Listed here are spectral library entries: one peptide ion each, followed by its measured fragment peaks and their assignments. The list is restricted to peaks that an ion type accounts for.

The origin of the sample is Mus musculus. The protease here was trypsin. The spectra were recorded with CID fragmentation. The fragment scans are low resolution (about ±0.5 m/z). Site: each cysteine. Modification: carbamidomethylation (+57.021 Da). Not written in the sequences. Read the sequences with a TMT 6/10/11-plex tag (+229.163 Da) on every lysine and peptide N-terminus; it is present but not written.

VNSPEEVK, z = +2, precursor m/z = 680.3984
329.2 170 b1
376.1 274 y1
415.2 28 a2
443.2 198 b2
475.1 254 y2
502.2 92 a3
530.1 247 b3
531.0 28 b3 iso1
604.0 152 y3
671.5 999 p-H2O^2
756.2 122 b5
830.2 437 y5
831.1 68 y5 iso1
885.2 258 b6
886.3 30 b6 iso1
917.3 205 y6
966.3 28 b7-H2O
984.4 282 b7
1031.3 481 y7
1032.3 41 y7 iso1
Confidence in the match: almost certain, 99%